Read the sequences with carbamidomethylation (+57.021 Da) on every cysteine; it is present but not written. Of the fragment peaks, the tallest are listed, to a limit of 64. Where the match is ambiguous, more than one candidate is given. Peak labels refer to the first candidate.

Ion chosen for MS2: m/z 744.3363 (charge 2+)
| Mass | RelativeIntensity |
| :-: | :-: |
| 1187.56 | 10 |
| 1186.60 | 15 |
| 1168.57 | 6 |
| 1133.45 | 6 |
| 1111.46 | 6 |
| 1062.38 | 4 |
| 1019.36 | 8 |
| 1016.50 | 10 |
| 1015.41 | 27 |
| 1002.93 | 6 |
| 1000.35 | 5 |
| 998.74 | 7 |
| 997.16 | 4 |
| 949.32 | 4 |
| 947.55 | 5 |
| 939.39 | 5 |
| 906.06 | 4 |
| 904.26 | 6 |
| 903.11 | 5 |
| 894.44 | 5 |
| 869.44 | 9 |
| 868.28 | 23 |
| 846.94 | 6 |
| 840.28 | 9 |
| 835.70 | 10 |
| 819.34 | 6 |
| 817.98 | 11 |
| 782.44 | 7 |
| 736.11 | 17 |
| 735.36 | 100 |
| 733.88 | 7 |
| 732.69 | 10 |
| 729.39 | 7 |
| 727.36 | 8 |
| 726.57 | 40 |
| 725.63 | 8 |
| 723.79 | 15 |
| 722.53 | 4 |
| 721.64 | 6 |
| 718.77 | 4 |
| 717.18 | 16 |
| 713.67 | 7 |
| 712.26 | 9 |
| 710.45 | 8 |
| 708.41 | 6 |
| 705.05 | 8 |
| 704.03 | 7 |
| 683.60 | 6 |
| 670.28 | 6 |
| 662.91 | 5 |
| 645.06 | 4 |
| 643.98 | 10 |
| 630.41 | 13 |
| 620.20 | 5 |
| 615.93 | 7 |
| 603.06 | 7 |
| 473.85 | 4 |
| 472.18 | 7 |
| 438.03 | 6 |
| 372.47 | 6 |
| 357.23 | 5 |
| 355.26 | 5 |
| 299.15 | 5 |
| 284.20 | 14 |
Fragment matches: 868.28 y8 | 1015.41 y9 +F | 620.20 b6 | 904.26 b9-NH3 | 735.36 p-H2O++ | 869.44 y8 isotope | 1016.50 y9 isotope
Call: QAGSEFGEDSFVSK
How sure: 0.90
Theoretical neutral mass: 1486.6576 Da
Precursor error: +0.3 ppm
Bond coverage: 2 of 13
Species: Ceratopteris richardii
Measured neutral mass: 1486.658 Da
Residues the ladder does not order: Q1-E5, G7-K14

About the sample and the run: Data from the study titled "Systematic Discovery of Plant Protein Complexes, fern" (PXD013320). The sample was taken from Ceratopteris richardii. Sample conditions: run type: fraction series; material: frond extract; extract: native extract, size exclusion chromatography. Enzyme: trypsin. Recorded on Orbitrap Fusion. Fragment tolerance: 0.5 m/z.